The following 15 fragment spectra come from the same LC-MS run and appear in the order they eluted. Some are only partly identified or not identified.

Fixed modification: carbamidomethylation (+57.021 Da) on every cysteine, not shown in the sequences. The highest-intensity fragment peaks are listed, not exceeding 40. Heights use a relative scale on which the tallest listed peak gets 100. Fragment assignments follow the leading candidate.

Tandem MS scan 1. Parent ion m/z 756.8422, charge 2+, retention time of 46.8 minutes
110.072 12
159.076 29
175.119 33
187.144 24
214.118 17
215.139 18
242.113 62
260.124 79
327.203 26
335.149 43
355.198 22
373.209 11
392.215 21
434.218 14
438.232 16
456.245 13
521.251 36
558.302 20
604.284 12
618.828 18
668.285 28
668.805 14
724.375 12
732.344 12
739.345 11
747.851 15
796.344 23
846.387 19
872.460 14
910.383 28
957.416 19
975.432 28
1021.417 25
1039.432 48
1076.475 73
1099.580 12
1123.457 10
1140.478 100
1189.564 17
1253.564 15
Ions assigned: y1 +R 175.12, y2 +C 335.15, y3 +V 434.22, y4 +S 521.25, y5 +M[+15.9949] 668.29, y6 +Q 796.34, y7 +N 910.38, y8 +T[+27.9949] 1039.43, y9 +T 1140.48, y10 +L 1253.56, b2 +TG 159.08, b3 +T 260.12, b4 +L 373.21, y5-CH4SO 604.28, y6-CH4SO 732.34, y7-CH4SO 846.39, y8-CH4SO 975.43, y8-H2O 1021.42, y9-CH4SO 1076.48, y9-NH3 1123.46, y10-CH4SO 1189.56, y11-H2O++ 668.81, b3-H2O 242.11, b4-H2O 355.20, b5-H2O 456.25, int TL-CO 187.14, int TL 215.14
Sequences that fit:
* TGTLTT[+27.9949]NQM[+15.9949]SVCR [strong, 90%]
Mods: formylation on T6 and oxidation on M9
Theoretical neutral mass: 1511.6708 Da
Backbone bonds with an ion: 11 of 12
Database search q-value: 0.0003
Stretches of unproven order: T1-G2

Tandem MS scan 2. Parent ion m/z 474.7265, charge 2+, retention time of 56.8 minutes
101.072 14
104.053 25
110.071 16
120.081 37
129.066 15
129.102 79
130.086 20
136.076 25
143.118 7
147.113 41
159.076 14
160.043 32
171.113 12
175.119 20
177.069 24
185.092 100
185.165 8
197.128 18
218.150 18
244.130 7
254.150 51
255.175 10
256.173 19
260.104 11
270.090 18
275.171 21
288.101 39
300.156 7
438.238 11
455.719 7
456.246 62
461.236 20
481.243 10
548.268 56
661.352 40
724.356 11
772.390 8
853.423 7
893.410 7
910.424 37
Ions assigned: y1 +K 147.11, y2 +A 218.15, y3 +G 275.17, y5 +GE 461.24, y6 +S 548.27, y7 +L 661.35, b1 +[+27.9949]-M 160.04, b2 +Q 288.10, y1-H2O 129.10, y1-NH3 130.09, y8-NH3 772.39, b2-H2O 270.09, a2 260.10, immonium Q 101.07, immonium M 104.05
Sequences that fit:
* [+27.9949]-MQLSGEGAK [strong, 90%]
Mods: formylation on the N-terminus
Theoretical neutral mass: 947.4382 Da
Backbone bonds with an ion: 7 of 8
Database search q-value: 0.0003
Protein's organism: Mus musculus
Stretches of unproven order: G5-E6

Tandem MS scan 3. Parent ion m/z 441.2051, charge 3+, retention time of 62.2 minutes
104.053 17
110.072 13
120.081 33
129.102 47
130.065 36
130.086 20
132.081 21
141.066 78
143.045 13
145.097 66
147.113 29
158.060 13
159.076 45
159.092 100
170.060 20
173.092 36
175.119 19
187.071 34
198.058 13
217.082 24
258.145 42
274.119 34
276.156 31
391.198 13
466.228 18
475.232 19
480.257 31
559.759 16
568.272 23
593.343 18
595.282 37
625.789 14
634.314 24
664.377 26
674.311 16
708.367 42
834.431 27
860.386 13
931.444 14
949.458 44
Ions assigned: y1 +K 147.11, y2 +E 276.16, y5 +SRD 634.31, y7 +SL 834.43, y8 +S[+27.9949] 949.46, y8++ 475.23, y9++ +W 568.27, y10++ +D 625.79, b2 +AD 187.07, y1-H2O 129.10, y1-NH3 130.09, y2-H2O 258.15, y8-H2O++ 466.23, y9-NH3++ 559.76, a2 159.08, immonium W 159.09
Sequences that fit:
* ADWS[+27.9949]SLSRDEK [strong, 85%]
Mods: formylation on S4
Theoretical neutral mass: 1320.5946 Da
Backbone bonds with an ion: 7 of 10
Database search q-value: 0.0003
Protein's organism: Mus musculus
Stretches of unproven order: S5-L6, S7-D9

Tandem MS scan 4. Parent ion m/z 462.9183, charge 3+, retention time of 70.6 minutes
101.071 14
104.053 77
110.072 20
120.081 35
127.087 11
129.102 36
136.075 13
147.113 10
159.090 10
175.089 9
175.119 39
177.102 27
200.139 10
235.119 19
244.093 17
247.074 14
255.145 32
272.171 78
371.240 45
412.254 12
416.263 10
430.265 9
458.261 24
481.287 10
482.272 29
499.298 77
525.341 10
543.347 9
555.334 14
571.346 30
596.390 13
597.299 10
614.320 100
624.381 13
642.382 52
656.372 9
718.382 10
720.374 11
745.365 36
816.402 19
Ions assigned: y1 +R 175.12, y2 +P 272.17, y3 +V 371.24, y4 +Q 499.30, y5 +D 614.32, y6 +M 745.37, y7 +A 816.40, b4 458.26, b5 +L 571.35, b6 +A 642.38, y2-NH3 255.15, y4-H2O 481.29, y4-NH3 482.27, y5-NH3 597.30, a4 430.27, a5 543.35, int DQ 244.09, int MD 247.07, immonium Q 101.07, immonium M 104.05
Sequences that fit:
* KT[+27.9949]TVLAMDQVPR [weak, 40%]
* KTT[+27.9949]VLAMDQVPR [weak, 40%]
The fragments leave the site open.

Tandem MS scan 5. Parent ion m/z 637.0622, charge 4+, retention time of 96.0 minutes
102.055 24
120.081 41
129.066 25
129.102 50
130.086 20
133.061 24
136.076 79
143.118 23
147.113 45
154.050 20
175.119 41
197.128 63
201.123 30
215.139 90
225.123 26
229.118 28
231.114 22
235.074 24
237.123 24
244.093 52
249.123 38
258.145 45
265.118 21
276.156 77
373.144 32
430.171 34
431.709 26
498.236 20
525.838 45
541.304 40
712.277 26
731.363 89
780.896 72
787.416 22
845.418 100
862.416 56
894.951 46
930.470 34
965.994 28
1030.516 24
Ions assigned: y1 +R 175.12, y7 862.42, y7++ 431.71, y12++ 731.36, y13++ +V 780.90, y14++ +E 845.42, y15++ +V 894.95, y16++ +A 930.47, y17++ +A 965.99, y18++ +E 1030.52, b2-H2O 225.12, a1 102.06, a2 215.14, int ID-CO 201.12, int ID 229.12, int DQ 244.09
Sequences that fit:
* EIDQEAAVEVSQLRDPQHD[-18.0106]LDR [very weak, 20%]
* EIDQEAAVEVSQLRDPQHDLD[-18.0106]R [very weak, 20%]
The fragments leave the site open.

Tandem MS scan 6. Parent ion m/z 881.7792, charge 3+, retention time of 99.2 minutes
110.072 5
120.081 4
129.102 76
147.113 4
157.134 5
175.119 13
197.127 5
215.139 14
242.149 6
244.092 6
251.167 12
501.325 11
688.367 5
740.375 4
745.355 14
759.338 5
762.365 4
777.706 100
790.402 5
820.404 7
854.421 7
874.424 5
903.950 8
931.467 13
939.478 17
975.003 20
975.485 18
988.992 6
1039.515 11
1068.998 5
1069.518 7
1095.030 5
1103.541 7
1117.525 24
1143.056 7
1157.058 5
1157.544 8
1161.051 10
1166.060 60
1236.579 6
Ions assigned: y1 +R 175.12, y4 +GIR 501.33, y4++ 251.17, y17++ 931.47, y18++ +D 988.99, y19++ +C 1069.00, y20++ +P 1117.53, y21++ +P 1166.06, y21+++ 777.71, y22+++ +K 820.40, b22++ 1157.06, y21-NH3++ 1157.54, b4-NH3++ 197.13, a2 157.13, int IAG 242.15
Sequences that fit:
* ALKPPCDLSMQS[+27.9949]VEIAGTTDGIRR [very weak, 10%]
* ALKPPCDLS[+27.9949]MQSVEIAGTTDGIRR [very weak, 10%]
* ALKPPCDLSMQSVEIAGT[+27.9949]TDGIRR [very weak, 5%]
* ALKPPCDLSMQSVEIAGTT[+27.9949]DGIRR [very weak, 5%]
The fragments leave the site open.

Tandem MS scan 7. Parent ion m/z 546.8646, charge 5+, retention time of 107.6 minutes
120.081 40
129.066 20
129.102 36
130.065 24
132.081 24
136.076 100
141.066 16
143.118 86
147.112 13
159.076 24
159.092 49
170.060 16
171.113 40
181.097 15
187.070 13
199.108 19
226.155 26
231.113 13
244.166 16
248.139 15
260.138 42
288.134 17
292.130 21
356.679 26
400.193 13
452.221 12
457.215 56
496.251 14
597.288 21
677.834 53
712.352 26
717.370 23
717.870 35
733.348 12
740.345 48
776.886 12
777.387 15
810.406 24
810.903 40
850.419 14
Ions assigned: y1 +K 147.11, y2 +P 244.17, y4 +HS[+27.9949] 496.25, y11++ 677.83, y11+++ 452.22, y13++ +PT 776.89, y14++ +F 850.42, b4 400.19, b5 +G 457.22, b7 +PW 740.35, y1-H2O 129.10, y2-H2O 226.16, a7 712.35, immonium F 120.08, immonium Y 136.08, immonium W 159.09, y13++ M+1 777.39
Sequences that fit:
* ARGDGPWYQFPTPEKEFIDHS[+27.9949]PK [weak, 40%]

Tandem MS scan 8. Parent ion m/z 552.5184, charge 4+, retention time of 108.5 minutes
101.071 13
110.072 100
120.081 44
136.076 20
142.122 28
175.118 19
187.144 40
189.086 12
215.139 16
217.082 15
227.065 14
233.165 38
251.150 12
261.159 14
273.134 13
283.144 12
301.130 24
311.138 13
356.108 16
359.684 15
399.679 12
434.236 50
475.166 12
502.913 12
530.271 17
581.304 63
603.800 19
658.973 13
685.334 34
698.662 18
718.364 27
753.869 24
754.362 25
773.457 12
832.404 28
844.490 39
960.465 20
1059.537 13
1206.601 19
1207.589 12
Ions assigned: y1 +R 175.12, y4 +TSA 434.24, y5 +F 581.30, y6 +H 718.36, y6++ 359.68, y7 +N 832.40, y8 +Q 960.47, y9 +V 1059.54, y9++ 530.27, y10 +F 1206.60, y10++ 603.80, y11++ +Y 685.33, y12++ +H 753.87, y12+++ 502.91, y17+++ 698.66, b2 +IT 215.14, a2 187.14, int TS 189.09, int TS[+27.9949] 217.08, int LH 251.15, int HY-CO 273.13, int YF-CO 283.14, int HY 301.13, int YF 311.14, int TS[+27.9949]EE 475.17, immonium Q 101.07, immonium H 110.07, immonium F 120.08, immonium Y 136.08
Sequences that fit:
* ITS[+27.9949]EELHYFVQNHFTSAR [moderate, 75%]
* [+27.9949]-ITSEELHYFVQNHFTSAR [very weak, 5%]
The fragments leave the site open.

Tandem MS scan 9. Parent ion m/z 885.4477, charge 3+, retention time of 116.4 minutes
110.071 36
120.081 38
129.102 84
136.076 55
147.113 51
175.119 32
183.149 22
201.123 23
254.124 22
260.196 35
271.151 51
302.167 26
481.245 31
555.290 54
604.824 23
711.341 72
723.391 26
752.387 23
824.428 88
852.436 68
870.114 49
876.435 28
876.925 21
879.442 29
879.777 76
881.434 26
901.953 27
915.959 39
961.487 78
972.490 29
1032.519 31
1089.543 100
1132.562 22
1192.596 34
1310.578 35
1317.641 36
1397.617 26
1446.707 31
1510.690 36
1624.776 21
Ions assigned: y1 +R 175.12, y6 711.34, y7 +L 824.43, y8 +H 961.49, y8++ 481.25, y9 +A 1032.52, y10 +G 1089.54, y12 +S[+27.9949]I 1317.64, y13 +E 1446.71, y16++ +KEV 901.95, y22++ 1192.60, b2 +NR 271.15, b7 723.39, b8 +E 852.44, b10++ +KE 555.29, b11++ +V 604.82, b17++ 915.96, b18++ +L 972.49, b2-NH3 254.12, precursor-H2O+++ 879.44, precursor-NH3+++ 879.78, immonium H 110.07, immonium Y 136.08
Sequences that fit:
* NRPGNALEKEVES[+27.9949]IGAHLNAYSTR [strong, 85%]
Mods: formylation on S13
Theoretical neutral mass: 2653.3208 Da
Backbone bonds with an ion: 12 of 23
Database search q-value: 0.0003
Protein's organism: Mus musculus
Stretches of unproven order: N1-R2, P3-L7, K9-E10, S13-I14, N19-T23

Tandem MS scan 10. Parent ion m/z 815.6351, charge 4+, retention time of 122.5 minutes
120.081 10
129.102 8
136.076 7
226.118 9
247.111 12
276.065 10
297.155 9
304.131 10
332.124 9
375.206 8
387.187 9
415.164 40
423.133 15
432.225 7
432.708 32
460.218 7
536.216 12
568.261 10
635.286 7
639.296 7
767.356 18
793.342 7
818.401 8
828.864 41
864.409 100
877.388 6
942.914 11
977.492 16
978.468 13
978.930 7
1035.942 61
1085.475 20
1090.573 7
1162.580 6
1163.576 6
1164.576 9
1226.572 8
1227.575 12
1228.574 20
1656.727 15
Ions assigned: y4 568.26, y5 +A 639.30, y7 +GA 767.36, y8 +P 864.41, y8++ 432.71, y9 +L 977.49, y10 +I 1090.57, b2 +DC 276.07, b3 +F 423.13, b4 +I 536.22, b5 +V 635.29, b14++ 793.34, b15 +A 1656.73, b15++ 828.86, b16++ +P 877.39, b17++ +M 942.91, b19++ +AD 1035.94, b20++ +V 1085.48, y1-H2O 129.10, y3-H2O 387.19, int GAP 226.12, int PGAA 297.16, int PMAD 415.16, int PGAAY 460.22, immonium F 120.08, immonium Y 136.08
Sequences that fit:
* DCFIVYQGHHGDVGAPMADVILPGAAYT[+27.9949]EK [strong, 85%]
Mods: formylation on T28
Theoretical neutral mass: 3258.5114 Da
Backbone bonds with an ion: 15 of 29
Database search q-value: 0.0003
Protein's organism: Mus musculus
Stretches of unproven order: D1-C2, Y6-G14, A18-D19, G24-A25, Y27-K30

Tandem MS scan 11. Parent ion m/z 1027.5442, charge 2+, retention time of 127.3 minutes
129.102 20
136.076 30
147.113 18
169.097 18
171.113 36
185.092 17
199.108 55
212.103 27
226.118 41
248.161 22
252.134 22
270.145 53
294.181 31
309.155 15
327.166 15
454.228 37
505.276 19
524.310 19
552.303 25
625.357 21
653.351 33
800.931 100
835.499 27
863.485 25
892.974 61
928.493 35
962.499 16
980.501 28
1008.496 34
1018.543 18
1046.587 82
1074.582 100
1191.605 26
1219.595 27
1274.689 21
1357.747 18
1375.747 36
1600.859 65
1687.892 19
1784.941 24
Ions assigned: y1 +K 147.11, y2 +T 248.16, y4 +YL 524.31, y5 +T[+27.9949] 653.35, y7 +PI 863.49, y9 +PN 1074.58, y11 +SL 1274.69, y12 +T 1375.75, y14 +PQ 1600.86, y14++ 800.93, y15 +S 1687.89, y16 +P 1784.94, y16++ 892.97, y17++ +A 928.49, b2 +TP 199.11, b3 +A 270.15, b5 +PS 454.23, b10 980.50, b12 +PN 1191.61, y1-H2O 129.10, y12-H2O 1357.75, b3-H2O 252.13, b10-H2O 962.50, a2 171.11, precursor-H2O++ 1018.54, int PA 169.10, int PS 185.09, int PN 212.10, int PQ 226.12, int PNP 309.16, int PQT 327.17, immonium Y 136.08
Sequences that fit:
* TPAPSPQTSLPNPIT[+27.9949]YLTK [moderate, 70%]
* TPAPSPQTS[+27.9949]LPNPITYLTK [very weak, 5%]
The fragments leave the site open.

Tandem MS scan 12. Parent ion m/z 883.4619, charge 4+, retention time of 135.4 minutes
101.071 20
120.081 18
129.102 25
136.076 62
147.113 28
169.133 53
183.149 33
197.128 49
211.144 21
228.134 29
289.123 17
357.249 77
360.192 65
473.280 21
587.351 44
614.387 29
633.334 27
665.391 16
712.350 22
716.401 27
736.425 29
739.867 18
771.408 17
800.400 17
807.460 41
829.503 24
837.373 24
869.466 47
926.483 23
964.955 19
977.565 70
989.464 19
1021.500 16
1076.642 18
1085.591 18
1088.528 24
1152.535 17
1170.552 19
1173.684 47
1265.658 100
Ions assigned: y7 712.35, y9 +TI 926.48, y12 +PEI 1265.66, y12++ 633.33, y14++ +YL 771.41, y16++ +PV 869.47, b2 +[+27.9949]-M[+15.9949]L 289.12, b8 989.46, b9 +V 1088.53, b12++ +LNY 739.87, a3 360.19, int IPVY 473.28, immonium Q 101.07, immonium Y 136.08
Sequences that fit:
* [+27.9949]-M[+15.9949]LVQDKTEVLNYTTIPVYLPEITIGAHQGSR [very weak, 25%]
* M[+15.9949]LVQDKT[+27.9949]EVLNYTTIPVYLPEITIGAHQGSR [very weak, 10%]
The fragments leave the site open.

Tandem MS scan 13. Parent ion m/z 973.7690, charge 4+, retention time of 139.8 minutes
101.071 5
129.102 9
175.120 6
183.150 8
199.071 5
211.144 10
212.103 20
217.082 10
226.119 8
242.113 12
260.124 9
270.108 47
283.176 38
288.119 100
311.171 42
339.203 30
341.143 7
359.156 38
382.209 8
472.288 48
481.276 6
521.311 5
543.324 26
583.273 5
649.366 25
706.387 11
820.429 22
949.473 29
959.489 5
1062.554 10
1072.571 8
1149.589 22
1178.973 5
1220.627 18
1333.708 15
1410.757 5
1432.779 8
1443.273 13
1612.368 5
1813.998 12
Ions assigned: y1 +R 175.12, y4 +PLS 472.29, y5 +A 543.32, y6 +Y 706.39, y7 +N 820.43, y8 +E 949.47, y9 +L 1062.55, y10 +S 1149.59, y11 +A 1220.63, y12 +I 1333.71, y13 +V 1432.78, y26++ 1443.27, y29++ +PLQ 1612.37, b2 +[+27.9949]-TS 217.08, b3 +A 288.12, b4 +A 359.16, b2-H2O 199.07, b3-H2O 270.11, b4-H2O 341.14, a3 260.12, int PL-CO 183.15, int PL 211.14, int PN 212.10, int QP 226.12, int PGGV 311.17, int PLQ 339.20, int LPNG 382.21, int PNGLV 481.28, int PGGVPL 521.31, int PQDLE 583.27, immonium Q 101.07
Sequences that fit:
* [+27.9949]-TSAAPGGVPLQPQDLEFTKLPNGLVIASLENYAPLSR [very weak, 35%]

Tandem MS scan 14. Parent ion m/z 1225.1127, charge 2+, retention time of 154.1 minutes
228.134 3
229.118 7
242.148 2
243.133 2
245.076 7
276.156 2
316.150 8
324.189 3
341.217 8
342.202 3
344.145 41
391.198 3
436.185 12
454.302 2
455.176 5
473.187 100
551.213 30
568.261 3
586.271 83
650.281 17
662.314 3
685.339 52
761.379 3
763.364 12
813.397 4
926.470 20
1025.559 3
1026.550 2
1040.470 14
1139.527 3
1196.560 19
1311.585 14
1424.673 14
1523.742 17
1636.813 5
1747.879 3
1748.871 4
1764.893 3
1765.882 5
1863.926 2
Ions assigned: y2 +EK 276.16, y3 +C 436.19, y4 +D 551.21, y5 +V 650.28, y6 +L 763.36, y8 +NY 1040.47, y10 +GV 1196.56, y11 +D 1311.59, y12 +I 1424.67, y13 +V 1523.74, y14 +I 1636.81, y15 +Q 1764.89, b2 +[+27.9949]-SE 245.08, b3 +V 344.15, b4 +E 473.19, b5 +L 586.27, b6 +V 685.34, b7 +Q 813.40, b9 +IV 1025.56, b4-H2O 455.18, b5-H2O 568.26, a3 316.15, int VQ 228.13, int EV 229.12, int QI 242.15, int EL 243.13, int VEL-H2O 324.19, int LVQ 341.22, int VEL 342.20, int NYL 391.20, int LVQI 454.30, y15 M+1 1765.88
Sequences that fit:
* [+27.9949]-SEVELVQIVIDGVNYLVDCEK [strong, 85%]
Mods: formylation on the N-terminus
Theoretical neutral mass: 2448.2094 Da
Backbone bonds with an ion: 16 of 20
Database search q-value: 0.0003
Protein's organism: Mus musculus
Stretches of unproven order: S1-E2, G12-V13, N14-Y15, E20-K21

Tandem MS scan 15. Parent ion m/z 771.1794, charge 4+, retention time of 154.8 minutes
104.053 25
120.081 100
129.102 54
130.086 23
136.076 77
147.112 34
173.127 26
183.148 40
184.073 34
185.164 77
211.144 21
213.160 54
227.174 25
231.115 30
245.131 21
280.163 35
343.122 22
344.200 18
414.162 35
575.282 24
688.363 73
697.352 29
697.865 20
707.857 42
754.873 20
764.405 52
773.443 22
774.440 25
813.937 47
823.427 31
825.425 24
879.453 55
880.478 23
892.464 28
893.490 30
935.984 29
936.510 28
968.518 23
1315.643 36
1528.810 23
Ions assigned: y1 +K 147.11, y6 697.35, y11 1315.64, y12++ +V 707.86, y13++ +L 764.41, y14++ +V 813.94, y15++ +M 879.45, y16++ +I 935.98, b2 +VI 213.16, b7 688.36, y1-H2O 129.10, y1-NH3 130.09, b9-H2O 880.48, a2 185.16, int PI-CO 183.15, int PI 211.14, int IL 227.17, int MV 231.12, int IM 245.13, int IMV 344.20, immonium M 104.05, immonium F 120.08, immonium Y 136.08
Sequences that fit:
* VIGDFGVPISILIMVLVDS[+27.9949]FIKGTYTQK [very weak, 35%]

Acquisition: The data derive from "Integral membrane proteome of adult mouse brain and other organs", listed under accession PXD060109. The material is from Mus musculus. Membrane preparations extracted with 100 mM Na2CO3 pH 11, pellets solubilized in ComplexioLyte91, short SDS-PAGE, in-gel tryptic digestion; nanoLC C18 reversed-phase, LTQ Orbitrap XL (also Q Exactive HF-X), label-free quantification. Conditions of this sample: genotype: wild type; material: heart; extract: integral membrane fraction (carbonate-extracted); time: adult. Proteolysis was carried out with trypsin.